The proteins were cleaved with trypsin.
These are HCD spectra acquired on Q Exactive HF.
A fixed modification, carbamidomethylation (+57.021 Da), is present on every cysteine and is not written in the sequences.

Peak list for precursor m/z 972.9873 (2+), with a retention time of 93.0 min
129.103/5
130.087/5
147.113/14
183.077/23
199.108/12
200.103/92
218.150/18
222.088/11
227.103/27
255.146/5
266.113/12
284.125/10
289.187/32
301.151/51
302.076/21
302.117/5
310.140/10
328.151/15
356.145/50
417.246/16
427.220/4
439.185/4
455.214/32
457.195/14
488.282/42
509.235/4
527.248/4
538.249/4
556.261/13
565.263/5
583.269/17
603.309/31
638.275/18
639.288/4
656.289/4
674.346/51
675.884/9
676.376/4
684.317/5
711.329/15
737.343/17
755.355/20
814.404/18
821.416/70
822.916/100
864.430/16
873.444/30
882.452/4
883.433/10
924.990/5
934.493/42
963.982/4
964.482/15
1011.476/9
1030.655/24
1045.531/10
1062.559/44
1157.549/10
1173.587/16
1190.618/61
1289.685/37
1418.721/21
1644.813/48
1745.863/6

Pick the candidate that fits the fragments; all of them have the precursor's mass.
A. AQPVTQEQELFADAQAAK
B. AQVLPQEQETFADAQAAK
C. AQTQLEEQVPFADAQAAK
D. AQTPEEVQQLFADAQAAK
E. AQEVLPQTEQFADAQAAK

It's D: AQTPEEVQQLFADAQAAK. Ion types: b and y; matched: 13 for A, 11 for B, 14 for C, 23 for D and 11 for E.

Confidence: near certain
Assignments:
| m/z | ion |
|---|---|
| 129.103 | y1-H2O |
| 130.087 | y1-NH3 |
| 147.113 | y1 |
| 183.077 | b2-NH3 |
| 199.108 | internal-TP |
| 200.103 | b2 |
| 218.150 | y2 |
| 227.103 | internal-PE |
| 284.125 | b3-NH3 |
| 289.187 | y3 |
| 301.151 | b3 |
| 310.140 | internal-TPE-H2O |
| 328.151 | internal-TPE |
| 356.145 | internal-PEE |
| 417.246 | y4 |
| 455.214 | internal-PEEV |
| 457.195 | internal-TPEE |
| 488.282 | y5 |
| 509.235 | b5-H2O |
| 527.248 | b5 |
| 583.269 | internal-PEEVQ |
| 603.309 | y6 |
| 638.275 | b6-H2O |
| 656.289 | b6 |
| 674.346 | y7 |
| 711.329 | internal-PEEVQQ |
| 737.343 | b7-H2O |
| 755.355 | b7 |
| 814.404 | y15-NH3++ |
| 821.416 | y8 |
| 822.916 | y15++ |
| 864.430 | y16-H2O++ |
| 873.444 | y16++ |
| 934.493 | y9 |
| 963.982 | precursor-H2O++ |
| 964.482 | precursor-NH3++ |
| 1011.476 | b9 |
| 1045.531 | y10-NH3 |
| 1062.559 | y10 |
| 1173.587 | y11-NH3 |
| 1190.618 | y11 |
| 1289.685 | y12 |
| 1418.721 | y13 |
| 1644.813 | y15 |
| 1745.863 | y16 |